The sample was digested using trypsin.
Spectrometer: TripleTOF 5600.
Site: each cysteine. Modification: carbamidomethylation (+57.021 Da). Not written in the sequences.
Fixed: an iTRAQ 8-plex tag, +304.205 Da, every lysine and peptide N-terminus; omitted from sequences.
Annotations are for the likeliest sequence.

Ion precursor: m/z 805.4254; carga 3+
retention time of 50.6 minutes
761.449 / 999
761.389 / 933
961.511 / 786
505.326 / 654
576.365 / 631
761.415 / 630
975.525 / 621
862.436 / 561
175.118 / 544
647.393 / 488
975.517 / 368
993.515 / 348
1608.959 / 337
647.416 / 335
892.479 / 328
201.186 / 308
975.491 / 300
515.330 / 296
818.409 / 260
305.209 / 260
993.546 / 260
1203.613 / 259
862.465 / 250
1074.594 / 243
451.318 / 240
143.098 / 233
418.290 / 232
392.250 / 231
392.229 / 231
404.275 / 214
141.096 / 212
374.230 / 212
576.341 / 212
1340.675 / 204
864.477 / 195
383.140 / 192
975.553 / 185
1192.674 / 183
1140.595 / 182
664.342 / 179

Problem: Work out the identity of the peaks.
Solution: 175.12 (y1+); 664.34 (y5+); 761.39 (y6+); 862.44 (y7+); 961.51 (y8+); 1074.59 (y9+); 392.25 (b1+); 505.33 (b2+); 576.37 (b3+); 647.39 (b4+); 761.45 (b5+); 892.48 (b6+); 993.55 (b7+); 1140.60 (b8+); 1340.68 (b10+); 818.41 (y14-H2O++); 975.53 (b7-H2O+); 305.21 (cleaved tag)

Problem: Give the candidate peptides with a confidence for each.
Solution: {"SIAANMTFAEIVTPFNIDR": "99%"}

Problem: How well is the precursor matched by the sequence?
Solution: The deviation from the calculated m/z of 805.4279 is -3.1 ppm.

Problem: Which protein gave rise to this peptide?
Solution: DNA-directed RNA polymerase II subunit RPB1 (Polr2a, P08775), residues 383 to 401.